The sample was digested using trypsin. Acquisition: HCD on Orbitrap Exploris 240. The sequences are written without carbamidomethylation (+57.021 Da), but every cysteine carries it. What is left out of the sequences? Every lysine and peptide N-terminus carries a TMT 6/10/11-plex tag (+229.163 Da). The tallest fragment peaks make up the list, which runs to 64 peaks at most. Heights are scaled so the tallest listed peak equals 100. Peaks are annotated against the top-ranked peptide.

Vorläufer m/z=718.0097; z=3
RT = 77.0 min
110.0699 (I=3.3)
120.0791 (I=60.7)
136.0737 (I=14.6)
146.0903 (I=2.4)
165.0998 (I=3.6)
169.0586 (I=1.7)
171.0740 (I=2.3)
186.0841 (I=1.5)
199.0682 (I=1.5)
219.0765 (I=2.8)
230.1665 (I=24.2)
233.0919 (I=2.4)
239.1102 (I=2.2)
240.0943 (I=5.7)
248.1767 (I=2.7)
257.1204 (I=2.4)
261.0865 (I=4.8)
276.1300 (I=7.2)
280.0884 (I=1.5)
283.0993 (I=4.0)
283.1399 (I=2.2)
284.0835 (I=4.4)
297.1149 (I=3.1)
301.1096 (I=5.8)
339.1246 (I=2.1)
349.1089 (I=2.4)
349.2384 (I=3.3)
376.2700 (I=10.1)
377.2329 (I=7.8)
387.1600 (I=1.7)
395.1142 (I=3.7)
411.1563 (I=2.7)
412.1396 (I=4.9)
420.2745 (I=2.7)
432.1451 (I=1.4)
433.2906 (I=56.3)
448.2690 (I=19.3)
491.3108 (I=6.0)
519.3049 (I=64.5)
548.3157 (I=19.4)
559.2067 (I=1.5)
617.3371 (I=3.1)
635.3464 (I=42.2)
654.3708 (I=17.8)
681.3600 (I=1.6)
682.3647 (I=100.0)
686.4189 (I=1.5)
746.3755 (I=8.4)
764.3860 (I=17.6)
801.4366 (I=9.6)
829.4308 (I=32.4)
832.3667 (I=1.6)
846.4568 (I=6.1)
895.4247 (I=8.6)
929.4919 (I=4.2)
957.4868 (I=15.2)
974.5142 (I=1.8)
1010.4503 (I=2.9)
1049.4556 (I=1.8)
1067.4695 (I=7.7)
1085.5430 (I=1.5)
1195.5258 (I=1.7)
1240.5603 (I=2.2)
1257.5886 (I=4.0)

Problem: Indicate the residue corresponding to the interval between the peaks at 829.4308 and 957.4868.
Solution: The separation is 128.0560, consistent with glutamine (Q) at residue mass 128.0586.

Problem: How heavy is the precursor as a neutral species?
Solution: From (m/z − 1.00728) × 3 we get 2151.007 Da.

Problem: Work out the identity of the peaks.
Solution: {"y1+": 376.2700, "y2+": 433.2906, "y3+": 548.3157, "y4+": 635.3464, "y5+": 764.3860, "y6+": 895.4247, "y7+": 1010.4503, "y8+": 1067.4695, "y9+": 1195.5258, "b1+": 377.2329, "b2+": 448.2690, "b3+": 519.3049, "b4+": 682.3647, "b5+": 829.4308, "b6+": 957.4868, "b7+": 1085.5430, "b9+": 1257.5886, "y4-H2O+": 617.3371, "y5-H2O+": 746.3755, "y8-H2O+": 1049.4556, "b9-NH3+": 1240.5603, "a1+": 349.2384, "a2+": 420.2745, "a3+": 491.3108, "a4+": 654.3708, "a5+": 801.4366, "a6+": 929.4919, "int. QG": 186.0841, "int. ME-CO": 233.0919, "int. QQ": 257.1204, "int. ME": 261.0865, "int. FQ": 276.1300, "int. QGD": 301.1096, "int. QGDM": 432.1451, "imm. F": 120.0791, "imm. Y": 136.0737, "whole tag": 230.1665}

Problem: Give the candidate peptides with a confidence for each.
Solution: FAAYFQQGDMESN[Deamidated]GK - 99%

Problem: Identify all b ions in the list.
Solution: b1, b2, b3, b4, b5, b6, b7 and b9.